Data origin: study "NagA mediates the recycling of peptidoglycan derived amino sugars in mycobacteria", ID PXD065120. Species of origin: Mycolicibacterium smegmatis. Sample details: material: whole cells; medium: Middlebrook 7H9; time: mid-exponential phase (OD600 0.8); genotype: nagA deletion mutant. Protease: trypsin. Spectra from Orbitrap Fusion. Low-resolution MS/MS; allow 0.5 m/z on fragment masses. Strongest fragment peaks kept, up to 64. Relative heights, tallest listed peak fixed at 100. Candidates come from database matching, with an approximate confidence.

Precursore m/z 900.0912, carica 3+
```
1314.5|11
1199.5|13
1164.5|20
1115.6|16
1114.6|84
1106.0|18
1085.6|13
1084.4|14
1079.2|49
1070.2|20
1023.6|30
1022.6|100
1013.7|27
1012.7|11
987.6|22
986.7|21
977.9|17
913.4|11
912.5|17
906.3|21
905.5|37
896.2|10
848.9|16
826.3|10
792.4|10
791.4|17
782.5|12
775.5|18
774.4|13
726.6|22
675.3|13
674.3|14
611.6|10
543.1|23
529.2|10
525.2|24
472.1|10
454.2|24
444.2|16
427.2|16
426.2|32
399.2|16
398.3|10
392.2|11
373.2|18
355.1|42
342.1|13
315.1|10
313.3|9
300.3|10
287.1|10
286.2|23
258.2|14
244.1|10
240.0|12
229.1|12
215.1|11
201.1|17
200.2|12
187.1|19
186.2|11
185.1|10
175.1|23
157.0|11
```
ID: EGADVAIAYLDEHDDATHTASLVER (very strong, 99%)
Mods: none
Chemical formula: C114H176N32O44
Calculated mass: 2697.2518 Da
Mass error: -0.0 ppm
Bonds covered: 13 of 24
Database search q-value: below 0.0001
Observed mass: 2697.252 Da
Fragment annotation: 175.1 -> y1 | 674.3 -> y6 | 775.5 -> y7 | 912.5 -> y8 | 1199.5 -> y11 | 1314.5 -> y12 | 726.6 -> y13++ | 791.4 -> y14++ | 986.7 -> y17++ | 187.1 -> b2 | 258.2 -> b3 | 373.2 -> b4 | 472.1 -> b5 | 157.0 -> y1-H2O | 286.2 -> y2-H2O | 240.0 -> b3-H2O | 355.1 -> b4-H2O | 454.2 -> b5-H2O | 525.2 -> b6-H2O | 444.2 -> a5 | 543.1 -> b6 or y10++ | 913.4 -> y8 isotope